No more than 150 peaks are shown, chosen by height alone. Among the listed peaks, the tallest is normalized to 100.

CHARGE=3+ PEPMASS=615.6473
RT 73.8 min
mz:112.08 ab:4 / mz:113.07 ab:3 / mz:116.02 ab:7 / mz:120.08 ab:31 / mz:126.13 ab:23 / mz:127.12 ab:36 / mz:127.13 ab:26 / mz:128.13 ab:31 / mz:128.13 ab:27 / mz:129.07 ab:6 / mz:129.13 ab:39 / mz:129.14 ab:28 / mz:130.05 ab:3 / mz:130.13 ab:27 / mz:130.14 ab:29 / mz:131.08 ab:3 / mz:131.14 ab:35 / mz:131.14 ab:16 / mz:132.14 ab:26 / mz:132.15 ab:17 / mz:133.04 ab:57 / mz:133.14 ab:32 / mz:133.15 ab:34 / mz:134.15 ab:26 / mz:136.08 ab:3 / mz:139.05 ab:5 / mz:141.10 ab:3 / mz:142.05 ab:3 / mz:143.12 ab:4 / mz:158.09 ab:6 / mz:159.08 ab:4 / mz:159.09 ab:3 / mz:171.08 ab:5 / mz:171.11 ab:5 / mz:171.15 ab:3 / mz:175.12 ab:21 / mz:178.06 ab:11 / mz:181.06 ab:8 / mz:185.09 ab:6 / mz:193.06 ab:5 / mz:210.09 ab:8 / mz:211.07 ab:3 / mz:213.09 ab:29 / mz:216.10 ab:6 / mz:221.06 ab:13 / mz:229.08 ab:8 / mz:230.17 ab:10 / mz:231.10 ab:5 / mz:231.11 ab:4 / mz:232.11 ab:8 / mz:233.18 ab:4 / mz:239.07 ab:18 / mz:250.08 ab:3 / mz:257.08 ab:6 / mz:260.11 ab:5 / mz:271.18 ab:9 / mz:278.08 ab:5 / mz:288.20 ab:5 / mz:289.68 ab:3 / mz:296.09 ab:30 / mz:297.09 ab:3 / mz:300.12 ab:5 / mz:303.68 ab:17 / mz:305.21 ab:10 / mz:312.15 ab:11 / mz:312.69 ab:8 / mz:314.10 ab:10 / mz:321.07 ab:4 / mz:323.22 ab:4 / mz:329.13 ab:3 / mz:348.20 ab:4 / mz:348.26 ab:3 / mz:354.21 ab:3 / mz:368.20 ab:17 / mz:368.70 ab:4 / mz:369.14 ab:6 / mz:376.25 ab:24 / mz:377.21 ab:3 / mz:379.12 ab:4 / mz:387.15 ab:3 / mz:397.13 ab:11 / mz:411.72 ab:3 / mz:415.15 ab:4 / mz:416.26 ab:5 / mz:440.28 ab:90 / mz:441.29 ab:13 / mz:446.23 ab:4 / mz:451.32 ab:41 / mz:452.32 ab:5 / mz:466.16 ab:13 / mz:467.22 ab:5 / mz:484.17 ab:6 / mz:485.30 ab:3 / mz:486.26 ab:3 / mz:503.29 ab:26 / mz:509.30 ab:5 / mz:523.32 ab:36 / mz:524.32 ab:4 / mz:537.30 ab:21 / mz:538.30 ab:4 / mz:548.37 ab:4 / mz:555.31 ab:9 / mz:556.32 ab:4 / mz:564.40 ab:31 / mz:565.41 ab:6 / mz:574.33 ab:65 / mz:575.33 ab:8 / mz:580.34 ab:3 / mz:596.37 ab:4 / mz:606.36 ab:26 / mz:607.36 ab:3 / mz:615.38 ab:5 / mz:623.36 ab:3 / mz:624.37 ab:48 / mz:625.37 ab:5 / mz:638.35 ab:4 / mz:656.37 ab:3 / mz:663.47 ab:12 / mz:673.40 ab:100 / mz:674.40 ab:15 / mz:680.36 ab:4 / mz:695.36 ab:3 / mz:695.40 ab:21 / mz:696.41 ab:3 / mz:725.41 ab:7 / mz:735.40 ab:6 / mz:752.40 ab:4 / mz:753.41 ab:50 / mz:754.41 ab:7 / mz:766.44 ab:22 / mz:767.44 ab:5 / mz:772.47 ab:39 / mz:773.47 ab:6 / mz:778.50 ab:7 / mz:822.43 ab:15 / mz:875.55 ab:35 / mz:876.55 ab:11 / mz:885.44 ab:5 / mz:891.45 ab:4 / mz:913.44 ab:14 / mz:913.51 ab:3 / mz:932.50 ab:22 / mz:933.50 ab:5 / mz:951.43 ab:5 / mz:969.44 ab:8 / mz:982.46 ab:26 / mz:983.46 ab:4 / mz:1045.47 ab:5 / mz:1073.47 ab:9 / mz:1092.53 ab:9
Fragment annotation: 175.12 y1 +R | 288.20 y2 +L | 416.26 y3 +Q | 503.29 y4 +S | 574.33 y5 +A | 673.40 y6 +V | 772.47 y7 +V | 932.50 y8 +C(cam) | 1092.53 y9 +C(cam) | 376.25 b1 +(tmtpro)-A | 523.32 b2 +F | 624.37 b3 +T | 753.41 b4 +E | 913.44 b5 +C(cam) | 1073.47 b6 +C(cam) | 158.09 y1-NH3 | 271.18 y2-NH3 | 486.26 y4-NH3 | 656.37 y6-NH3 | 606.36 b3-H2O | 735.40 b4-H2O | 348.26 a1 | 596.37 a3 | 725.41 a4 | 885.44 a5 | 1045.47 a6 | 131.08 AS-CO internal | 143.12 VA-CO internal | 159.08 AS internal | 171.11 VA internal | 213.09 TE-H2O internal | 216.10 SQ internal | 231.10 TE internal | 232.11 C(cam)V-CO internal | 260.11 C(cam)V internal | 321.07 C(cam)C(cam) internal | 120.08 immonium F | 133.04 immonium C(cam) | 305.21 whole tag | 126.13 reporter | 127.12 reporter | 127.13 reporter | 128.13 reporter | 128.13 reporter | 129.13 reporter | 129.14 reporter | 130.13 reporter | 130.14 reporter | 131.14 reporter | 131.14 reporter | 132.14 reporter | 132.15 reporter | 133.14 reporter | 133.15 reporter | 134.15 reporter | 524.32 b2 13C | 575.33 y5 13C | 607.36 b3-H2O 13C | 625.37 b3 13C | 674.40 y6 13C | 754.41 b4 13C | 773.47 y7 13C | 933.50 y8 13C
Proposed peptides:
#1 (tmtpro)-AFTEC(cam)C(cam)VVASQLR [firm]
Monoisotopic mass: 1843.9245 Da
Intensity explained: 61%
Bonds covered: 12 of 12
Order not shown by the fragments: none

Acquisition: The sample comes from Homo sapiens. Proteolysis was carried out with trypsin. Instrument used: Orbitrap Exploris 480. Fragmentation used: HCD.